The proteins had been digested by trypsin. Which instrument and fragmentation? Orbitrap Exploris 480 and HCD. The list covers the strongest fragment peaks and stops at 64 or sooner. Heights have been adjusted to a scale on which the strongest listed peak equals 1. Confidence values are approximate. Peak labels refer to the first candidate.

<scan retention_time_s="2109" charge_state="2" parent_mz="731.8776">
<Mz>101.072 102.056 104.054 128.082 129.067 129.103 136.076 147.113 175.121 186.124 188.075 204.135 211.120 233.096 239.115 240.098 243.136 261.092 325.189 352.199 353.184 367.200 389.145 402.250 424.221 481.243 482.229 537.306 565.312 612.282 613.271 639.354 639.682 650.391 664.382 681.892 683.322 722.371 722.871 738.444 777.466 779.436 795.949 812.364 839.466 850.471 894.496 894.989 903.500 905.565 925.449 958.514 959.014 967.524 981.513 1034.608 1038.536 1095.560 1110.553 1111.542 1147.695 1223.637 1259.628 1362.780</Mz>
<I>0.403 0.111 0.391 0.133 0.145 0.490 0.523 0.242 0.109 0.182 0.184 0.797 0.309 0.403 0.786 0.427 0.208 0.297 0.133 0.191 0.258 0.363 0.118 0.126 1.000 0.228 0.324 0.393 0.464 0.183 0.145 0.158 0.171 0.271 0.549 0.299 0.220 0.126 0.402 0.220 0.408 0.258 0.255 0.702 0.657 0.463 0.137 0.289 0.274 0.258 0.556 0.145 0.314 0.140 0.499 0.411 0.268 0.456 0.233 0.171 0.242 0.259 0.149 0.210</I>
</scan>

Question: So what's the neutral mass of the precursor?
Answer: 1461.741 Da, the result of (m/z minus 1.00728) times 2.

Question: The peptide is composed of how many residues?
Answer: Length: 13 residues.

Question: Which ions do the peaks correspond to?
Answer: y1 147.113, y2 204.135, y3 367.200, y4 424.221, y5 537.306, y6 650.391, y7 779.436, y8 850.471, y9 981.513, y10 1110.553, y11 1223.637, b2 240.098, b3 353.184, b4 482.229, b5 613.271, y1-H2O 129.103, y2-H2O 186.124, a3 325.189, parent-H2O 2+ 722.871, Imm-Q 101.072, Imm-E 102.056, Imm-M 104.054, Imm-Y 136.076

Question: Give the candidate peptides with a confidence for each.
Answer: (pyro)-QQLEMAELLGYGK
Estimated probability: 90%

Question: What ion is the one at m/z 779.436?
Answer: m/z 779.436 is y7: the last 7 residues (ELLGYGK), charge 1+.

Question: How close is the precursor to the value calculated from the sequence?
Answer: Error in ppm: +15.9 (calculated m/z 731.8660).

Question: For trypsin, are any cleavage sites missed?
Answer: None were missed.

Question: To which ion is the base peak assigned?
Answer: m/z 424.221 is labelled y4, which refers to the last 4 residues (GYGK), charge 1+.